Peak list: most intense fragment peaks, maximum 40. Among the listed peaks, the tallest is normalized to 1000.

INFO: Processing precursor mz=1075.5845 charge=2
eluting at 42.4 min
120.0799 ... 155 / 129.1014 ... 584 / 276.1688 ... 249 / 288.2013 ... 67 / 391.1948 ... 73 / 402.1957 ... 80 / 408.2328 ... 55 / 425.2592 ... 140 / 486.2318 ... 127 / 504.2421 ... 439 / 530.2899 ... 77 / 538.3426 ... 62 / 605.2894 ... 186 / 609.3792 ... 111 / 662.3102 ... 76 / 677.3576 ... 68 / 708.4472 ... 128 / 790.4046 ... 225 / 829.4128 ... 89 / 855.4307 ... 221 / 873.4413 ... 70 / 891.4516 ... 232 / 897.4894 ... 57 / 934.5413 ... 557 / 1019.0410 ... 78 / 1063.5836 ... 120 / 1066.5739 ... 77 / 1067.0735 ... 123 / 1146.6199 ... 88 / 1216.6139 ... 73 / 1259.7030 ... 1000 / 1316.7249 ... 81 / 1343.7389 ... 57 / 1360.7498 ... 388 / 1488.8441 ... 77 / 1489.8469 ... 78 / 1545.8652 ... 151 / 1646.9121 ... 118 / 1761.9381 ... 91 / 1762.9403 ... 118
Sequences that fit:
1) [+42.0106]-AFKDTGKTPVEPEVAIHRI, 99%
PTMs: acetylation on the N-terminus | Intensity explained: 80% | Backbone bonds with an ion: 13 of 18 | Protein: Small ribosomal subunit protein uS10 (RPS20, P60866) | Neutral mass: 2149.154 Da | Order taken from the database: A1-K3, P9-V10, P12-E13, R18-I19
Fragment annotation: 1259.7030 is y11, 934.5413 is y8, 504.2421 is b4, 1360.7498 is y12, 276.1688 is internal FK, 891.4516 is b8, 790.4046 is b7, 605.2894 is b5, 120.0799 is immonium F, 1545.8652 is y14, 425.2592 is y3, 708.4472 is y6, 486.2318 is b4-H2O, 1067.0735 is prec-NH3^2, 1063.5836 is y9, 1762.9403 is y16+i, 1646.9121 is y15, 609.3792 is y5, 1761.9381 is y16, 402.1957 is internal KDTG, 1489.8469 is y13+i, 1066.5739 is prec-H2O^2, 1488.8441 is y13, 662.3102 is b6, 391.1948 is internal FKD, 1216.6139 is b11, 873.4413 is b8-H2O, 288.2013 is y2, 538.3426 is y4, 408.2328 is y3-NH3

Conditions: Sample source (organism): Homo sapiens. Fragmentation used: HCD.